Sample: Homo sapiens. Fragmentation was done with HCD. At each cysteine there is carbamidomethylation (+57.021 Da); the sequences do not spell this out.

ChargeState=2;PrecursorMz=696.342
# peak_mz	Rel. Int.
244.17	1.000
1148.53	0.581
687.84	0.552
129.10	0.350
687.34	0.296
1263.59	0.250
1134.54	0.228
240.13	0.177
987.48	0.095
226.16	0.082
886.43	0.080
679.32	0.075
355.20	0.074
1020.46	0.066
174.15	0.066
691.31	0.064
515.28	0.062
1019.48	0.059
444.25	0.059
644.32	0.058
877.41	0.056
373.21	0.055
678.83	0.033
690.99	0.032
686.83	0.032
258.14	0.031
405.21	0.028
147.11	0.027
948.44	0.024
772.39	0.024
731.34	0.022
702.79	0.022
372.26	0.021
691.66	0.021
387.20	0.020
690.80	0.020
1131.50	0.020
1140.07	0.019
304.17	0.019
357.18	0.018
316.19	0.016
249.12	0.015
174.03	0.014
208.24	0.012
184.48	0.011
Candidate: KEFTNQEAAEPK (near certain)
Mods: none
Explained intensity: 88%
Neutral mass: 1390.669 Da
Assigned peaks: 244.17 (y2), 1148.53 (b10), 687.84 (precursor-NH3^2), 129.10 (y1-H2O), 687.34 (precursor-H2O^2), 1263.59 (y11), 1134.54 (y10), 240.13 (b2-H2O), 987.48 (y9), 226.16 (y2-H2O), 886.43 (y8), 355.20 (y3-H2O), 515.28 (y5), 1019.48 (b9), 444.25 (y4), 644.32 (y6), 877.41 (b7), 373.21 (y3), 258.14 (b2), 405.21 (b3), 147.11 (y1), 948.44 (b8), 772.39 (y7), 731.34 (b6-NH3), 387.20 (b3-H2O), 1131.50 (b10-NH3), 249.12 (FT internal)